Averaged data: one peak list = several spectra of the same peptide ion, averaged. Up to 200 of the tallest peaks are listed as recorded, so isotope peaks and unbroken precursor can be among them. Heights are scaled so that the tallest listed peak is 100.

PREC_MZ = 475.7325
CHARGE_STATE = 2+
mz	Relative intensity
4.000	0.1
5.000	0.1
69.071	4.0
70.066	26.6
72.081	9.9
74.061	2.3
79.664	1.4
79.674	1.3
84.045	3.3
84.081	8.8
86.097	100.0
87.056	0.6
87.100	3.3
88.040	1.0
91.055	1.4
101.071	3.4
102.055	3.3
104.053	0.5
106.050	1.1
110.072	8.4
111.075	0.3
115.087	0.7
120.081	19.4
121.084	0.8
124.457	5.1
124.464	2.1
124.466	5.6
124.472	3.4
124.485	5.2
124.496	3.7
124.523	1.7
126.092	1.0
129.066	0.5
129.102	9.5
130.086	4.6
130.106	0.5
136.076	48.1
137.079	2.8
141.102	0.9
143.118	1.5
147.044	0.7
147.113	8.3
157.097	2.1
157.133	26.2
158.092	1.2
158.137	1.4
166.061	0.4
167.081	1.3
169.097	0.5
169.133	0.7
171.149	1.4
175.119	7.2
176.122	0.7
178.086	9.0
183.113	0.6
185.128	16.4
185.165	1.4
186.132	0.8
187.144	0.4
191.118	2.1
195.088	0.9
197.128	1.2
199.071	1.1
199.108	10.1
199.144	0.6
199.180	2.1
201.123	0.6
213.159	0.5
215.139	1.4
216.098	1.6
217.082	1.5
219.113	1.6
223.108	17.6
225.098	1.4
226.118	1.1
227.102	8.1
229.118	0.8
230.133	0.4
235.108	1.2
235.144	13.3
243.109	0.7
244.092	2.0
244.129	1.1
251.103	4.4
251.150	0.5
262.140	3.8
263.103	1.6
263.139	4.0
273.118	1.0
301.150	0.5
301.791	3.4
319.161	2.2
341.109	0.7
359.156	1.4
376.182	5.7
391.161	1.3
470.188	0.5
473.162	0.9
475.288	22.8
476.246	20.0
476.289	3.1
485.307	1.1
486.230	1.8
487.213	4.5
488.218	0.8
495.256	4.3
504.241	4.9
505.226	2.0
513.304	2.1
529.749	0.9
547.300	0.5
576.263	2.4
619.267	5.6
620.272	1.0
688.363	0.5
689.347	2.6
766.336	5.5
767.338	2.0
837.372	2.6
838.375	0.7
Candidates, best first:
* IAFDQNDK	near certain, 99%
Matched intensity: 46%
Cleavages seen: 7 of 7
Protein match: Probable fructoselysine utilization operon transcriptional repressor (frlR, P45544)
Residues: 213-220
Species: Escherichia coli
Residues the ladder does not order: none
Peak identities: 84.045 immonium Q-NH3, 84.081 immonium K-NH3, 86.097 immonium L/I, 87.056 immonium N, 87.100 immonium L/I isotope, 88.040 immonium D, 101.071 immonium Q, 120.081 immonium F, 121.084 immonium F isotope, 129.102 y1-H2O, 130.086 y1-NH3, 130.106 y1-H2O isotope, 147.113 y1, 157.133 a2, 158.137 a2 isotope, 185.128 b2, 186.132 b2 isotope, 191.118 internal AF-CO, 216.098 internal DQ-CO, 219.113 internal AF, 235.108 internal FD-CO, 243.109 internal QN, 244.092 internal DQ, 244.129 y2-H2O, 262.140 y2, 263.103 internal FD, 359.156 y3-NH3, 376.182 y3, 391.161 internal FDQ, 473.162 internal DQND, 486.230 y4-H2O, 487.213 y4-NH3, 488.218 y4-NH3 isotope, 504.241 y4, 619.267 y5, 620.272 y5 isotope, 766.336 y6, 767.338 y6 isotope, 837.372 y7, 838.375 y7 isotope

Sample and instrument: Material from Escherichia coli was analysed. Peptide fragmentation: HCD.